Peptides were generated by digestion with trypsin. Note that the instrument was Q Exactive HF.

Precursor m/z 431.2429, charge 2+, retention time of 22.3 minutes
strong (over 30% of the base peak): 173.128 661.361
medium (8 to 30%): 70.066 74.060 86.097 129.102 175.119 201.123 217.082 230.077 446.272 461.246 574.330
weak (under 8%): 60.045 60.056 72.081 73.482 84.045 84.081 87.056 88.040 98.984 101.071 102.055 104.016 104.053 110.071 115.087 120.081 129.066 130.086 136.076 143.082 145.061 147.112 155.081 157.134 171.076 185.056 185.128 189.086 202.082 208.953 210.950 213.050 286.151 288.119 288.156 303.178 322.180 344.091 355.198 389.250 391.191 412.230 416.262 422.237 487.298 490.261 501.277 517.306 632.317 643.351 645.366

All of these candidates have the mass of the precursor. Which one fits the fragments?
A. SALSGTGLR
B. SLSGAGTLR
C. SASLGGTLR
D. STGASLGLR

Option B, SLSGAGTLR. For the b and y ions, the match counts are 2 for A, 8 for B, 3 for C and 2 for D.

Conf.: 0.99
Labelled peaks:
- a2, 173.128
- y7, 661.361
- imm L/I, 86.097
- b2, 201.123
- y6, 574.330
- y1, 175.119
- y4, 446.272
- imm T, 74.060
- a1, 60.045
- internal SG, 145.061
- internal GA-CO, 101.071
- y5, 517.306
- internal GA, 129.066
- y7-H2O²⁺, 322.180
- b3, 288.156
- y7-H2O, 643.351
- y3, 389.250
- p-H2O²⁺, 422.237